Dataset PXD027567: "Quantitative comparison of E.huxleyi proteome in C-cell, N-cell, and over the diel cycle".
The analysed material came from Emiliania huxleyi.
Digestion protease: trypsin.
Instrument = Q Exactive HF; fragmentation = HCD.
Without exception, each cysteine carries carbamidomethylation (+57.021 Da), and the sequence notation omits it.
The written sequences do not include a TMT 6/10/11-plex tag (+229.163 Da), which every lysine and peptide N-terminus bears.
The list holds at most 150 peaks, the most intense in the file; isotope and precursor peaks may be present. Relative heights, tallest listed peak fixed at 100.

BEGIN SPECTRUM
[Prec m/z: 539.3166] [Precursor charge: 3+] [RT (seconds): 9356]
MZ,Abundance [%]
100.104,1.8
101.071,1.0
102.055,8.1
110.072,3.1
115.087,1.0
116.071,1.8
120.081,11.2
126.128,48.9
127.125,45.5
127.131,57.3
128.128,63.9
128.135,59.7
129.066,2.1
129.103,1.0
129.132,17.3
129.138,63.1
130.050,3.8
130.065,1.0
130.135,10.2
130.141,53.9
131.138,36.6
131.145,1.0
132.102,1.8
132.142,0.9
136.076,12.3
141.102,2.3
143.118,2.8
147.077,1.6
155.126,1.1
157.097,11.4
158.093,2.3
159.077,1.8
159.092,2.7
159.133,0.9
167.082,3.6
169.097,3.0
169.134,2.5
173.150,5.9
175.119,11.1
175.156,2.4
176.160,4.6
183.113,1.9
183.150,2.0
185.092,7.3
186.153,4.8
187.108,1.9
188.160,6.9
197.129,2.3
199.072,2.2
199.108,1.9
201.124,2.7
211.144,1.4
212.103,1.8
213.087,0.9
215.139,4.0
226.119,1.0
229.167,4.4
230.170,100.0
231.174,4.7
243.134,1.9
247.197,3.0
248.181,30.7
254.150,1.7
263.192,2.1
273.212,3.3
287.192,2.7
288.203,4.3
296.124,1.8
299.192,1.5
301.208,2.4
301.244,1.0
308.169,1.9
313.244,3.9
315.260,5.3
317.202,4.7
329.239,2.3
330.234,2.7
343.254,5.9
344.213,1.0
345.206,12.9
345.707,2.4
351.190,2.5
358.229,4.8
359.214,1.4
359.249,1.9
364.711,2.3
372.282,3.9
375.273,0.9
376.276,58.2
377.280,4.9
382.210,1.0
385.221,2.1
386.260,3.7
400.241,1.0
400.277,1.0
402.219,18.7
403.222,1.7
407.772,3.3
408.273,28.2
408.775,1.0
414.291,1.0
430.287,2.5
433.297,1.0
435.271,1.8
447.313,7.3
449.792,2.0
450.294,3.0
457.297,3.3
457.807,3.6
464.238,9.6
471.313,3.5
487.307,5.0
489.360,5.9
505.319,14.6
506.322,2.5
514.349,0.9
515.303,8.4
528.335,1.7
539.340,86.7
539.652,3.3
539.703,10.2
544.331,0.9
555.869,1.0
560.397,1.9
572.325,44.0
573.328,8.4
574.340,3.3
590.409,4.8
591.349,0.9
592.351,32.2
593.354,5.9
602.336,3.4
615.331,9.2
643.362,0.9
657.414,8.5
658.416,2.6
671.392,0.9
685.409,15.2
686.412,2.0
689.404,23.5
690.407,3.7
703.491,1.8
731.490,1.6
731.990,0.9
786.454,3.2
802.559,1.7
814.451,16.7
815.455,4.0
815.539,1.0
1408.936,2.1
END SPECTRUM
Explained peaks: 376.276 (y1 +K) | 505.319 (y2 +E) | 592.351 (y3 +S) | 689.404 (y4 +P) | 345.206 (y4++) | 287.192 (b1 +G) | 402.219 (b2 +D) | 515.303 (b3 +L) | 572.325 (b4 +G) | 685.409 (b5 +I) | 814.451 (b6 +E) | 359.249 (y1-NH3) | 574.340 (y3-H2O) | 671.392 (y4-H2O) | 487.307 (a3) | 544.331 (a4) | 657.414 (a5) | 786.454 (a6) | 102.055 (immonium E) | 230.170 (whole tag) | 126.128 (tag reporter) | 127.125 (tag reporter) | 127.131 (tag reporter) | 128.128 (tag reporter) | 128.135 (tag reporter) | 129.132 (tag reporter) | 129.138 (tag reporter) | 130.135 (tag reporter) | 130.141 (tag reporter) | 131.138 (tag reporter) | 131.145 (tag reporter) | 132.142 (tag reporter M+1) | 231.174 (whole tag M+1) | 345.707 (y4++ M+1) | 377.280 (y1 M+1) | 403.222 (b2 M+1) | 506.322 (y2 M+1) | 573.328 (b4 M+1) | 593.354 (y3 M+1) | 658.416 (a5 M+1) | 686.412 (b5 M+1) | 690.407 (y4 M+1) | 815.455 (b6 M+1)
Ranked matches:
* GDLGIEIPSEK	high, 99%
PTMs: only the fixed ones; Calculated monoisotopic mass: 1614.9234 Da; Mass error: +2.8 ppm; Explained intensity: 65%; Bond coverage: 10 of 10; Protein's organism: Emiliania huxleyi; Order not fixed by the main ion series: none